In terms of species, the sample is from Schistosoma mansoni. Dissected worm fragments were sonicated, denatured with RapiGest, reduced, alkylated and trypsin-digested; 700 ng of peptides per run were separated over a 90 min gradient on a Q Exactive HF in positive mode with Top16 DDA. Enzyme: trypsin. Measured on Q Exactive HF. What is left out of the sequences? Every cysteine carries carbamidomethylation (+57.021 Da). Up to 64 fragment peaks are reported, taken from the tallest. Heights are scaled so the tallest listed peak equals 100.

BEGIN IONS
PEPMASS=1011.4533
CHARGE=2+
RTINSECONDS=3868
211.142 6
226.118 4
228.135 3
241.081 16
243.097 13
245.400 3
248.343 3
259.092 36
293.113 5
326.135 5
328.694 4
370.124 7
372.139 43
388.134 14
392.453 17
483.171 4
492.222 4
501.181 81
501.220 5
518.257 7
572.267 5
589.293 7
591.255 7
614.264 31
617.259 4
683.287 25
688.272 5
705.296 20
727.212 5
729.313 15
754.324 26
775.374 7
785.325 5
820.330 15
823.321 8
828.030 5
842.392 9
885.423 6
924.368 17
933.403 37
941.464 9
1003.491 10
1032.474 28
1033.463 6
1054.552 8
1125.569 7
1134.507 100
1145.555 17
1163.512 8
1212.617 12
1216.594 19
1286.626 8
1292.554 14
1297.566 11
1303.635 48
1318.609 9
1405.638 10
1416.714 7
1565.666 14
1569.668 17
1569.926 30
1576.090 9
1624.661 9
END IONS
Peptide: EVDLCLECVEWANQEK
Match probability: 90%
Modified residues: only the fixed ones; Monoisotopic mass: 2020.8870 Da; Error: +2.5 ppm; Bonds covered: 8 of 15; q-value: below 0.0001; Protein match: 26S proteasome subunit S9, putative (A0A3Q0KGQ2); Protein positions: 99-114; Species: Schistosoma mansoni
Interpreted peaks: 518.257 y4 | 589.293 y5 | 775.374 y6 | 1003.491 y8 | 1163.512 y9 | 1292.554 y10 | 1405.638 y11 | 1565.666 y12 | 617.259 b5 | 572.267 y5-NH3 | 326.135 b3-H2O
Apparently also in the isolation window: ISTALHNLSGEYEGTYYPLTGMSEEDR, charge 3, m/z 1011.80; its peaks: 823.321 y7 | 924.368 y8 | 1134.507 y10 | 1297.566 y11